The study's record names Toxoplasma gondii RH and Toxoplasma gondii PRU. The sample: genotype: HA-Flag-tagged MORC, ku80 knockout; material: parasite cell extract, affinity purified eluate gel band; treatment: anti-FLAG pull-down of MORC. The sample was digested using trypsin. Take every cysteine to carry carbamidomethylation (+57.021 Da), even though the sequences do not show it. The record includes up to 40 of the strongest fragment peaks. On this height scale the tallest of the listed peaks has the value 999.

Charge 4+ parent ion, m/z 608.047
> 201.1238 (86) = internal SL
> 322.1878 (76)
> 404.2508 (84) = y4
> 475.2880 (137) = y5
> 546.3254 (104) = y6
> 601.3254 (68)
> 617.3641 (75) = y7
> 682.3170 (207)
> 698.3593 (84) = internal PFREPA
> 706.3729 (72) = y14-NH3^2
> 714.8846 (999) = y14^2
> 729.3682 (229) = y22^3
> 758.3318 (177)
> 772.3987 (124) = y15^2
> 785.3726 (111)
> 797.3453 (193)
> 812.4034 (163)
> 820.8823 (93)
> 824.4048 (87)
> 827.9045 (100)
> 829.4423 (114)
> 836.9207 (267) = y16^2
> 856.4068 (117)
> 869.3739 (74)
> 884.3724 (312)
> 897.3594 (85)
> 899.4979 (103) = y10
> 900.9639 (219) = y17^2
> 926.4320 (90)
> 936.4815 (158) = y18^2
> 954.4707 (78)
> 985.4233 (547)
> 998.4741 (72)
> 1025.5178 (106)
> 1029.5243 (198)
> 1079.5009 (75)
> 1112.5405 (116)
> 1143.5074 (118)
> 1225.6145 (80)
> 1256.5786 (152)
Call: NEGGEAAKEDPFREPANAAASLGK
How sure: 0.90
PTMs: none; Chemical formula: C102H161N31O38; Intensity explained: 43%; Bond coverage: 11 of 23; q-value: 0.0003; Protein: PHD-finger domain-containing protein (BN1205_024690, V4ZPR2); Location: 195-218; Taxon: Toxoplasma gondii; Precursor neutral mass: 2428.159 Da; Order taken from the database: N1-E2, G3-A6, P11-E14, P15-N17, S21-K24